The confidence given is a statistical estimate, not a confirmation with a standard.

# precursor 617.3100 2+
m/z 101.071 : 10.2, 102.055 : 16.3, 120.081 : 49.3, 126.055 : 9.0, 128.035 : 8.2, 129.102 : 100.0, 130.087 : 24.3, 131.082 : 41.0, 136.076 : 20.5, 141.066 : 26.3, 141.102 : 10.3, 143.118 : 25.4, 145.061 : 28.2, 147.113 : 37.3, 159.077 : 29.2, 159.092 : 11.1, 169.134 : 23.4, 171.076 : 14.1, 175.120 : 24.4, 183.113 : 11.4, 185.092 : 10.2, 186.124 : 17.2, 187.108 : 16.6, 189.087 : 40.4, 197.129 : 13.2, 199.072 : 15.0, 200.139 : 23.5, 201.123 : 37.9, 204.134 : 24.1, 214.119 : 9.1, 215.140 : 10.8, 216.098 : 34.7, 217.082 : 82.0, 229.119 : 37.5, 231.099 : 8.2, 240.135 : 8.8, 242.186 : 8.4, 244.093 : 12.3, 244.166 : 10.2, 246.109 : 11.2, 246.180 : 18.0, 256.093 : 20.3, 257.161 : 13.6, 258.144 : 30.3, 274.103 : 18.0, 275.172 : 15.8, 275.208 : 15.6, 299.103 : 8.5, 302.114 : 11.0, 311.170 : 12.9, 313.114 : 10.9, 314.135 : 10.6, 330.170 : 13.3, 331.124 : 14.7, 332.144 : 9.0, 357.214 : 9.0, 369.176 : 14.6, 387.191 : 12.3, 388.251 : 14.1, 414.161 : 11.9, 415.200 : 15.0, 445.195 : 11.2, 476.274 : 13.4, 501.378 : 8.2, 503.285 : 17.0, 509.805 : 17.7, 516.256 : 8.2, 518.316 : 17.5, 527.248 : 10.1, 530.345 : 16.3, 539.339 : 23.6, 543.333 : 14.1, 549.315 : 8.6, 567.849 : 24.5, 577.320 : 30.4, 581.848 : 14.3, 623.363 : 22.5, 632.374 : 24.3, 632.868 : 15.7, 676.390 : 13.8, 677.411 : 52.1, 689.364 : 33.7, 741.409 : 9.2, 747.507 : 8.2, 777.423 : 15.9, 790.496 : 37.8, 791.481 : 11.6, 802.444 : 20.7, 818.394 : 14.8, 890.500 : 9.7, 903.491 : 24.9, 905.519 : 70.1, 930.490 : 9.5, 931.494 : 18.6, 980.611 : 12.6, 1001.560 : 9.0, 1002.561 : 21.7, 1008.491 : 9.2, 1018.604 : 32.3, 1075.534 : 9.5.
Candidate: SAD[+57.0215]TLWDIQK, moderate, 70%; or [+57.0215]-SADTLWDIQK, very weak, 5%
The peaks do not settle the modification site.
Fragment ions (first sequence):
y1 +K	147.113
y2 +Q	275.172
y3 +I	388.251
y4 +D	503.285
y5 +W	689.364
y6 +L	802.444
y7 +T	903.491
y8 +D[+57.0215]	1075.534
b2 +SA	159.077
b3 +D[+57.0215]	331.124
y1-H2O	129.102
y1-NH3	130.087
y2-H2O	257.161
y2-NH3	258.144
b2-H2O	141.066
b3-H2O	313.114
b4-H2O	414.161
b5-H2O	527.248
a2	131.082
Imm-Q	101.071
Imm-W	159.092

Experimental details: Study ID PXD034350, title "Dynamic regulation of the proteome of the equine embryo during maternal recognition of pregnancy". In terms of species, the sample is from Equus caballus. Recorded for this sample: material: embryo (conceptus). The proteins were cleaved with trypsin. Instrument = Q Exactive HF; fragmentation = HCD.